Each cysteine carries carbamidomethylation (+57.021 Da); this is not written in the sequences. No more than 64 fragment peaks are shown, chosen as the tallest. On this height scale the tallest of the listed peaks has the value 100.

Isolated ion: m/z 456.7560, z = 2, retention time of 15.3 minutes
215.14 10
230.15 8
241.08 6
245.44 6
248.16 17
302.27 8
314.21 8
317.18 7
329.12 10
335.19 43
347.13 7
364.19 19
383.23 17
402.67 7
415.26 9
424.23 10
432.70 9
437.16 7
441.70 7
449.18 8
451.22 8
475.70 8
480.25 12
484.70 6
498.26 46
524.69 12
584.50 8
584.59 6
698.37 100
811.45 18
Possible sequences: {"TLK[Lactyl]YSTK": "90%"}
PTMs: lactylation on K3; Calculated monoisotopic mass: 911.4964 Da; Mass error: +1.1 ppm; Cleavages seen: 5 of 6; Protein: Zinc finger MYM-type protein 4 (ZMYM4, Q5VZL5); Protein positions: 1413-1419
Peak identities:
m/z 248.16: y2
m/z 335.19: y3
m/z 498.26: y4
m/z 698.37: y5
m/z 811.45: y6
m/z 215.14: b2
m/z 415.26: b3
m/z 230.15: y2-H2O
m/z 317.18: y3-H2O
m/z 480.25: y4-H2O
m/z 314.21: int. LK[Lactyl]
m/z 364.19: int. K[Lactyl]Y
m/z 451.22: int. K[Lactyl]YS

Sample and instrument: Sample: Homo sapiens. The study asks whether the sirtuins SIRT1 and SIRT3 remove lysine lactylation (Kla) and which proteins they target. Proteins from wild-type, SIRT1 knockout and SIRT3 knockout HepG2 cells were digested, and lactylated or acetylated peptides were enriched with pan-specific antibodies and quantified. Recorded for this sample: strain: HepG2; material: cells; health: hepatoblastoma; genotype: wild type; extract: lysine lactylation peptide enrichment (pan anti-Kla). Proteolysis: trypsin. Acquired on Q Exactive HF with HCD.